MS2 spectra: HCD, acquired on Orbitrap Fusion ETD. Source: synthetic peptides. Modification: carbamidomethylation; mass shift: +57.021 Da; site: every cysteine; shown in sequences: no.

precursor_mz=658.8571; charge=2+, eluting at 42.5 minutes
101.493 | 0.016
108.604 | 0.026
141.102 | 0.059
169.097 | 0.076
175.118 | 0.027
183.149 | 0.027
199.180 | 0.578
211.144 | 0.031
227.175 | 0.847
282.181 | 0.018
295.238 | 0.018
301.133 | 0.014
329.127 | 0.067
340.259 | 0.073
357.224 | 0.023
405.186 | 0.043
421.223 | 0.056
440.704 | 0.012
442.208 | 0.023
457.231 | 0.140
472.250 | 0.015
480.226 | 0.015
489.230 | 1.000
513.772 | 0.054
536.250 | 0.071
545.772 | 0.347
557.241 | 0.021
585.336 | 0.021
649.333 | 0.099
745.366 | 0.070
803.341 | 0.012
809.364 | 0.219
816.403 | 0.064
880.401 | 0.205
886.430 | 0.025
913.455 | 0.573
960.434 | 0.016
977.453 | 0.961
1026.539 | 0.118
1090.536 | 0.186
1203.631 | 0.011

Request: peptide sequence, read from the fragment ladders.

Precursor m/z 658.8571, charge 2+, neutral mass 1315.700 Da.

From a start of water plus a proton (19.018), the y ions read from the C-terminal end:
y1 175.118: +156.100 = R
y3 421.223: +246.105 = a gap that may be M(+15.99) + V (this step gives no order)
y4 536.250: +115.027 = D
y5 649.333: +113.083 = L/I
y6 809.364: +160.031 = C(+57.02)
y7 880.401: +71.037 = A
y8 977.453: +97.052 = P
y9 1090.536: +113.083 = L/I
y10 1203.631: +113.095 = L/I
Delta (MH+ - last y): 113.08 = L/I

b ladder, read from the N-terminal end, beginning with a proton (1.007):
b2 227.175: +226.168 = a mass that would fit L/I + L/I
b3 340.259: +113.084 = L/I

Result: LLLPACLD<gap 246.105>R, incomplete where a mass is shown. Mass does not tell L from I, so L stands for either.

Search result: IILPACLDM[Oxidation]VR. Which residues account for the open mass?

Gap 246.105 -> M[Oxidation]V (246.104)
The whole peptide comes to 1315.699 Da, against 1315.700 measured.

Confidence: confident
What each peak is: PA-CO internal (141.102), PA internal (169.097), y1 (175.118), LP-CO internal (183.149), a2 (199.180), LP internal (211.144), b2 (227.175), LPA internal (282.181), PAC internal (329.127), b3 (340.259), y3-CH4SO (357.224), y6(2+) (405.186), y3 (421.223), y7(2+) (440.704), LPAC internal (442.208), y8-CH4SO(2+) (457.231), y4-CH4SO (472.250), y8-H2O(2+) (480.226), y8(2+) (489.230), y9-CH4SO(2+) (513.772), y4 (536.250), y9(2+) (545.772), PACLD internal (557.241), y5-CH4SO (585.336), y5 (649.333), y6-CH4SO (745.366), y6 (809.364), y7-CH4SO (816.403), y7 (880.401), y8-CH4SO (913.455), y8-NH3 (960.434), y8 (977.453), y9-CH4SO (1026.539), y9 (1090.536), y10 (1203.631)